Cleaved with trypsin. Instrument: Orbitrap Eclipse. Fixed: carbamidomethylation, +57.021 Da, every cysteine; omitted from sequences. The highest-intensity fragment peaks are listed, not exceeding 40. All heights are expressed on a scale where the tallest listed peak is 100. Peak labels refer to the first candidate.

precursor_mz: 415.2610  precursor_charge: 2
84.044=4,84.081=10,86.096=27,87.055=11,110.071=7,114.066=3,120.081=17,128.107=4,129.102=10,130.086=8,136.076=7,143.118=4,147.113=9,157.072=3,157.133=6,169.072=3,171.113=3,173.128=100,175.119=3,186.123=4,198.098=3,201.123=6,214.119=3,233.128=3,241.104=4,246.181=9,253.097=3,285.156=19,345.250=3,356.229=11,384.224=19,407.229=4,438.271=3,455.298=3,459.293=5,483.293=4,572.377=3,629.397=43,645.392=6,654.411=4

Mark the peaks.
84.08 is imm(K-NH3) | 86.10 is imm(L/I) | 87.06 is imm(N) | 129.10 is y1-H2O | 130.09 is y1-NH3 | 143.12 is LG-CO internal | 147.11 is y1 | 171.11 is LG internal | 173.13 is a2 | 186.12 is NV-CO internal | 201.12 is b2 | 214.12 is NV internal | 246.18 is y2 | 285.16 is GLN internal | 345.25 is y3 | 384.22 is GLNV internal | 459.29 is y4 | 572.38 is y5 | 629.40 is y6

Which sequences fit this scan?
SLGLNVVK
Reliability: secure, 99%
Not ruled out: none

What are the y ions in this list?
y1, y2, y3, y4, y5 and y6.